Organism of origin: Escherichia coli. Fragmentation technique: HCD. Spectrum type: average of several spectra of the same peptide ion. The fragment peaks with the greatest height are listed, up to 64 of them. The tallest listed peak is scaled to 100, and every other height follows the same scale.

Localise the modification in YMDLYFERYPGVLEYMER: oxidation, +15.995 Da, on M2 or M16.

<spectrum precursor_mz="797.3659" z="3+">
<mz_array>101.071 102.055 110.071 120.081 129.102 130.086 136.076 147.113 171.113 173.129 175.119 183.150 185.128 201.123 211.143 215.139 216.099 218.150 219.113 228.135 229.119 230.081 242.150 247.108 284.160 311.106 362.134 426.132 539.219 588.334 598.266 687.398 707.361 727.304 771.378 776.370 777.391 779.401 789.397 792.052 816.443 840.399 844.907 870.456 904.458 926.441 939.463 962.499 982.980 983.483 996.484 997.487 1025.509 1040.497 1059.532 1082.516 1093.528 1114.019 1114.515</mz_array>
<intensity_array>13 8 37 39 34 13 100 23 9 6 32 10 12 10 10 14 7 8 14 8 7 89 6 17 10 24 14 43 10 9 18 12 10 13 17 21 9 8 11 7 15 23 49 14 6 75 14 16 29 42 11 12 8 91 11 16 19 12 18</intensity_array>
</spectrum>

y13++ at 844.907, y14++ at 926.441 and y16++ at 1040.497 can be explained by M2 but not by M16. Localized to M2: YM(ox)DLYFERYPGVLEYMER.

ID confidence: very strong
Identified fragments: 102.055: imm. E, 120.081: imm. F, 136.076: imm. Y, 175.119: y1, 201.123: internal DL-CO, 229.119: internal DL, 247.108: b2-CH4SO, 311.106: b2, 362.134: b3-CH4SO, 426.132: b3, 539.219: b4, 598.266: y4, 727.304: y5, 771.378: y12++, 840.399: y6, 844.907: y13++, 926.441: y14++, 939.463: y7, 982.980: y15++, 983.483: y15++ isotope, 996.484: y8, 997.487: y8 isotope, 1040.497: y16++, 1093.528: y9, 1114.019: y17++, 1114.515: y17++ isotope